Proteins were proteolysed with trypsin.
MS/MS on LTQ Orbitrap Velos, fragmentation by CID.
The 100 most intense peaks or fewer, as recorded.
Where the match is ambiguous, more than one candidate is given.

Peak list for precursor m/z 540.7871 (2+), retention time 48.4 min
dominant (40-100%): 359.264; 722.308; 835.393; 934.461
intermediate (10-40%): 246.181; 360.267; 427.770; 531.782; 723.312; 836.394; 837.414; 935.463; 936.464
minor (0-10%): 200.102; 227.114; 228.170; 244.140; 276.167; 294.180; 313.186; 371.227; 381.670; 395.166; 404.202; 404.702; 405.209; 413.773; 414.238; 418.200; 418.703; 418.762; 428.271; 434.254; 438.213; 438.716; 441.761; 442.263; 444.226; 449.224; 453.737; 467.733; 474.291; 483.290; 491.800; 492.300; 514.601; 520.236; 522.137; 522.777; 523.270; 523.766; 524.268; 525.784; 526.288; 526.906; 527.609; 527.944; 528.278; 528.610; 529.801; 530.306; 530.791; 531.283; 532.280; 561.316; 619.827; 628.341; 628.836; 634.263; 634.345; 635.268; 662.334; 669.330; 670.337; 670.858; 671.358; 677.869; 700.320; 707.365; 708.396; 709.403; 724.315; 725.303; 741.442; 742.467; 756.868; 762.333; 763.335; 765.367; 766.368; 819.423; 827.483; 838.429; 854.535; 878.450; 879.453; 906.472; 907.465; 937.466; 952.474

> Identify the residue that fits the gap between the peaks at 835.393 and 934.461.
The spacing of 99.068 matches valine (V), whose residue mass is 99.068.

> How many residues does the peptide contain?
9 residues in total.

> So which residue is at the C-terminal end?
Lysine, written K.

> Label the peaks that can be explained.
y2 +VK 246.18
y3 +I 359.26
y4 +D 474.29
y6 +FS 708.40
b2 +SR 244.14
b6 722.31
b7 +I 835.39
b7^2 418.20
b8 +V 934.46
b8^2 467.73
y2-H2O 228.17
y7-H2O 819.42
b2-NH3 227.11
a8 906.47
p-H2O^2 531.78
y3 isotope 360.27
b7^2 isotope 418.70
p-H2O^2 isotope 532.28
y6 isotope 709.40
b6 isotope 723.31
b6 2nd isotope 724.32
b7 isotope 836.39
b8 isotope 935.46
b8 2nd isotope 936.46
b8 3rd isotope 937.47

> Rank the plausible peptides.
SREFSDIVK
Est. probability: 99%